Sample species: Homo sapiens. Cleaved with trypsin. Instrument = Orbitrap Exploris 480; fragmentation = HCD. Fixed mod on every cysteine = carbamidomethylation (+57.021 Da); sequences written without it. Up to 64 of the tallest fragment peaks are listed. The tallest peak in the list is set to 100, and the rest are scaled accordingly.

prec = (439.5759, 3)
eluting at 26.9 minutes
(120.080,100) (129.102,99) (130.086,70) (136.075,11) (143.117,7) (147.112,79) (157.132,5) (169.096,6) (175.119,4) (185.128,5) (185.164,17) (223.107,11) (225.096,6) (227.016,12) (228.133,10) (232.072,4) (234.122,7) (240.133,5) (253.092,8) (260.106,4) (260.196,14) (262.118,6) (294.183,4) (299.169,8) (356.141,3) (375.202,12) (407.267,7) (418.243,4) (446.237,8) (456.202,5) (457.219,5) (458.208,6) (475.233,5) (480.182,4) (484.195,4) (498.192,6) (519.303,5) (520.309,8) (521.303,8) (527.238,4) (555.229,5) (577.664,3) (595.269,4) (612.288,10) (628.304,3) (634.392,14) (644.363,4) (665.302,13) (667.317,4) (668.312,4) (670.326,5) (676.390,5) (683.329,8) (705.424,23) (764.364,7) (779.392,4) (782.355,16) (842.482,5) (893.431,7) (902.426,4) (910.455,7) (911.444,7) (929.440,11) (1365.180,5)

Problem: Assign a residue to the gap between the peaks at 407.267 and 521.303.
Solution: The gap amounts to 114.036; the matching residue is asparagine (N) at residue mass 114.043.

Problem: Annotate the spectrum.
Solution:
| m/z | ion |
|---|---|
| 147.11 | y1+ |
| 260.20 | y2+ |
| 407.27 | y3+ |
| 521.30 | y4+ |
| 634.39 | y5+ |
| 705.42 | y6+ |
| 842.48 | y7+ |
| 475.23 | b5+ |
| 612.29 | b6+ |
| 683.33 | b7+ |
| 910.46 | b9+ |
| 129.10 | y1-H2O+ |
| 130.09 | y1-NH3+ |
| 169.10 | b2-NH3+ |
| 240.13 | b3-NH3+ |
| 120.08 | b3-H2O++ |
| 457.22 | b5-H2O+ |
| 458.21 | b5-NH3+ |
| 595.27 | b6-NH3+ |
| 779.39 | b8-NH3+ |
| 893.43 | b9-NH3+ |
| 157.13 | AL-CO internal |
| 185.13 | AL internal |
| 225.10 | SH internal |
| 228.13 | LN internal |
| 234.12 | NF-CO internal |
| 260.11 | GAM internal |
| 262.12 | NF internal |
| 299.17 | ALN internal |
| 375.20 | LNF internal |
| 446.24 | ALNF internal |

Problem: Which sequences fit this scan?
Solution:
- KGAMSHALNFIK, 99%

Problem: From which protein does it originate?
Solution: Villin-1 (VIL1, P09327), residues 309 to 320.

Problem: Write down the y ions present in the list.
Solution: y1, y2, y3, y4, y5, y6 and y7.

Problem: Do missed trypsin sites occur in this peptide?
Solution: missed=1; after K1.